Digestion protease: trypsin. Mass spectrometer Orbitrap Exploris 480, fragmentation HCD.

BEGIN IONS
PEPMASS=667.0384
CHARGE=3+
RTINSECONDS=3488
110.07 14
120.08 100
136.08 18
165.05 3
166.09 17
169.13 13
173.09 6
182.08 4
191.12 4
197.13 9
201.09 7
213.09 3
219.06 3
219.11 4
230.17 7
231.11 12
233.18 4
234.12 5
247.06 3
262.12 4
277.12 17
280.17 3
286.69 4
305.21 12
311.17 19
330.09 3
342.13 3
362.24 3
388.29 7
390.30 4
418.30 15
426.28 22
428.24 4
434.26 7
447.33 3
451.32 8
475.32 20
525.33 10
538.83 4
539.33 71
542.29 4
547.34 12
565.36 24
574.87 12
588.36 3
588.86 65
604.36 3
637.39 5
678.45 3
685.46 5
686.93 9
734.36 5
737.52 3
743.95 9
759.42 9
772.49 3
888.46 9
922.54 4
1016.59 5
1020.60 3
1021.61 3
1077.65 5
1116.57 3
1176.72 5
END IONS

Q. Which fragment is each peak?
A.
mz,ion
166.09,y1
737.52,b1
426.28,b2^2+
1077.65,b4
539.33,b4^2+
1176.72,b5
588.86,b5^2+
637.39,b6^2+
686.93,b7^2+
743.95,b8^2+
277.12,y2-H2O
169.13,int. VP-CO
173.09,int. AE-CO
191.12,int. FA-CO
197.13,int. VP
201.09,int. AE
219.11,int. FA
234.12,int. NF-CO
262.12,int. NF
311.17,int. PVN
120.08,immonium F
305.21,whole tag

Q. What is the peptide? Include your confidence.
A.
1. (+304.21)-K(+304.21)NPEVPVNFAEF (firm)